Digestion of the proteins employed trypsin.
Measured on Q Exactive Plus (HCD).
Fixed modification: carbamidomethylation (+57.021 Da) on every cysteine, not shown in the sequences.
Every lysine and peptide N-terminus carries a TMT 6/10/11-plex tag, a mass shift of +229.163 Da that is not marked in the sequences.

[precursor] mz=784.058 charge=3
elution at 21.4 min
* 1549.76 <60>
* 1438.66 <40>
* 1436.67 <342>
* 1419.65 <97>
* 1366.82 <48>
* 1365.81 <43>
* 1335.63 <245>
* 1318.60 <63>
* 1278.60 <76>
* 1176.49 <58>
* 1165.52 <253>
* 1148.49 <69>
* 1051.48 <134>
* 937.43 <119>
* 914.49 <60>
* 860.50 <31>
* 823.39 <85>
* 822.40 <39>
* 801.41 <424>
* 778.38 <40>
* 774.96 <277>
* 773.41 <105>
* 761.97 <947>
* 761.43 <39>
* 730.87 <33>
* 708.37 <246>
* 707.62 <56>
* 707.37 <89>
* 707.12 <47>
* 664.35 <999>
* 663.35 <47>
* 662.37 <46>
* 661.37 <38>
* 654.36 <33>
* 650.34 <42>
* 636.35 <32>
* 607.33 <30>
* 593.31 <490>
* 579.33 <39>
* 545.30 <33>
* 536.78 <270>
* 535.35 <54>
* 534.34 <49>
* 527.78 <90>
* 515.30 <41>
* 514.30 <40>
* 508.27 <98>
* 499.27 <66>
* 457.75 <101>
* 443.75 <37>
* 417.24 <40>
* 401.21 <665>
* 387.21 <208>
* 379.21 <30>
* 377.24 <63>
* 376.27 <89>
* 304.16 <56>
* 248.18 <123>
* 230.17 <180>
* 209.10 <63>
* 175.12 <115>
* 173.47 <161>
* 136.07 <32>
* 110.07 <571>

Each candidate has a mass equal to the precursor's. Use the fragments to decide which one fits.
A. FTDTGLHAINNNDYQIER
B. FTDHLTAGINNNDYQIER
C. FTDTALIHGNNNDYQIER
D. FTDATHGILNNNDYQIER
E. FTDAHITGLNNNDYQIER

Final answer: E, FTDAHITGLNNNDYQIER. Match counts for b and y ions: 15 for A, 17 for B, 13 for C, 16 for D and 24 for E.

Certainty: confident
Marked peaks:
| m/z | ion |
|---|---|
| 175.12 | y1 |
| 304.16 | y2 |
| 417.24 | y3 |
| 545.30 | y4 |
| 708.37 | y5 |
| 823.39 | y6 |
| 937.43 | y7 |
| 1051.48 | y8 |
| 1165.52 | y9 |
| 1278.60 | y10 |
| 1335.63 | y11 |
| 1436.67 | y12 |
| 1549.76 | y13 |
| 377.24 | b1 |
| 593.31 | b3 |
| 664.35 | b4 |
| 801.41 | b5 |
| 401.21 | b5++ |
| 914.49 | b6 |
| 457.75 | b6++ |
| 508.27 | b7++ |
| 536.78 | b8++ |
| 650.34 | b10++ |
| 707.37 | b11++ |
| 1148.49 | y9-NH3 |
| 1318.60 | y11-NH3 |
| 1419.65 | y12-NH3 |
| 499.27 | b7-H2O++ |
| 527.78 | b8-H2O++ |
| 636.35 | a4 |
| 773.41 | a5 |
| 778.38 | precursor-NH3+++ |
| 209.10 | int. AH |
| 110.07 | H immonium |
| 136.07 | Y immonium |
| 230.17 | cleaved tag |